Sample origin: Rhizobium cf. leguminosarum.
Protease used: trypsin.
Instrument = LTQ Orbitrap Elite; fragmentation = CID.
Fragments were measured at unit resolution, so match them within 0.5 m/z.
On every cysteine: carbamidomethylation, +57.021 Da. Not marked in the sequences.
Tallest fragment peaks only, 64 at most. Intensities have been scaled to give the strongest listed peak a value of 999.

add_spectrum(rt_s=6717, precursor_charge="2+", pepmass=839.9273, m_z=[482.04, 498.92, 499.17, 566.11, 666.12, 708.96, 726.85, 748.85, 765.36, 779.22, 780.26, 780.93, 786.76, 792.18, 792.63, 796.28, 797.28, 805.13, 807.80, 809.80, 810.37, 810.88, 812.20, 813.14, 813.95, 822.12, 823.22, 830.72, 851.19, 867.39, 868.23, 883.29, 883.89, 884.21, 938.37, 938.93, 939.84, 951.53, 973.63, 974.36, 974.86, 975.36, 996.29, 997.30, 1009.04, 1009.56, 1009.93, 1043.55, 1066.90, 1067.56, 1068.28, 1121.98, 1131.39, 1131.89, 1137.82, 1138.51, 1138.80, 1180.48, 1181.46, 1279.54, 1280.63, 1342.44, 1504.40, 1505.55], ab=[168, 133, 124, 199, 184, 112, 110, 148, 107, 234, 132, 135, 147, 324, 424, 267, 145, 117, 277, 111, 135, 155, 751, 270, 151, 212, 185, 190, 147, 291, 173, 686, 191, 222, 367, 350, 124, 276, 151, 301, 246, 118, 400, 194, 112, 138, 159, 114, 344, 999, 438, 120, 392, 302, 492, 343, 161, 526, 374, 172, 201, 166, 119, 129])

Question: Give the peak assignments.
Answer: 482.04 b5-NH3 | 499.17 b5 | 566.11 y4 | 796.28 b8 | 797.28 b8 isotope | 812.20 y6 | 813.14 y6 isotope | 830.72 precursor-H2O++ | 867.39 b9 | 868.23 b9 isotope | 883.29 y7 | 996.29 y8 | 997.30 y8 isotope | 1067.56 y9 | 1180.48 y10 | 1181.46 y10 isotope | 1279.54 y11

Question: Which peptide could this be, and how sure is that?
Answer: DGNLVIALADMDLYR
Probability correct: 99%

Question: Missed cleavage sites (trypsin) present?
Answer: No site was missed.

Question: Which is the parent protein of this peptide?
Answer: Carbohydrate kinase (A4U53_18650, A0A179BUL8, Rhizobium leguminosarum), residues 101 to 115; it is shared, with other genes numbering 22.

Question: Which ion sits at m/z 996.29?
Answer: The peak at m/z 996.29 is the ion y8, which here means the last 8 residues (LADMDLYR), charge 1+.

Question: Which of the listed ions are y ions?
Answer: y4, y6, y7, y8, y9, y10 and y11.